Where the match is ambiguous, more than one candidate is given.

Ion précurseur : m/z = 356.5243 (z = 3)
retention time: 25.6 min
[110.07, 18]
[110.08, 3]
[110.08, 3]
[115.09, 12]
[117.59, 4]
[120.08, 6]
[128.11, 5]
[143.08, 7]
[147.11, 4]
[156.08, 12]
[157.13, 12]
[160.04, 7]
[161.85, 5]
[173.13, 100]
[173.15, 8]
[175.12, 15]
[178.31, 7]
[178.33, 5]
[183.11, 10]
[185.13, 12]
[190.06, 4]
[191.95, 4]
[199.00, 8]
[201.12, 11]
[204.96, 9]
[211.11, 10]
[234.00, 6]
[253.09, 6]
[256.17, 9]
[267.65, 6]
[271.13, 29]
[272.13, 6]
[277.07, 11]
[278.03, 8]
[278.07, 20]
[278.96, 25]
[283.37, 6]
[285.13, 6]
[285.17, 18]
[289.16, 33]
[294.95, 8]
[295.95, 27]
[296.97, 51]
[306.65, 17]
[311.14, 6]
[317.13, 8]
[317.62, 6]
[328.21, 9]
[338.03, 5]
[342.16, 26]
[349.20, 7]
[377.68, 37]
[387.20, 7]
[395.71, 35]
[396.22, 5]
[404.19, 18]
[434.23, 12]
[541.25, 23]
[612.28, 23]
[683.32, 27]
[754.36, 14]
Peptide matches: {"SLLAAAHDNR": "99%"}
Mods: none
Formula: C44H74N16O15
Precursor mass error: -0.8 ppm
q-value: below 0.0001
Order not shown by the fragments: S1-L2
Matched peaks:
mz,ion
110.07,immonium H
115.09,AA-CO internal
143.08,AA internal
157.13,LA-CO internal
173.13,a2
175.12,y1
183.11,b2-H2O
185.13,LA internal
201.12,b2
253.09,HD internal
256.17,LAA internal
271.13,y4^2
272.13,y2-NH3
289.16,y2
306.65,y5^2
342.16,y6^2
377.68,y7^2
404.19,y3
434.23,y8^2
541.25,y4
612.28,y5
683.32,y6
754.36,y7

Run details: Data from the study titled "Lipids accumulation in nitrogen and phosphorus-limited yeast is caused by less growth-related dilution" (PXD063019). The study's record names Yarrowia lipolytica and Rhodotorula toruloides. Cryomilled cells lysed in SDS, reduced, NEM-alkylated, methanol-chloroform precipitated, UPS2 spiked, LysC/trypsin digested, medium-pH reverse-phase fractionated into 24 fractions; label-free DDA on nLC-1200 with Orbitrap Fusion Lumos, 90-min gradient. Sample conditions: strain: IFO0880; material: cells; method: label-free data-dependent acquisition, Orbitrap Fusion Lumos. For digestion, trypsin was used. Frag. method: HCD.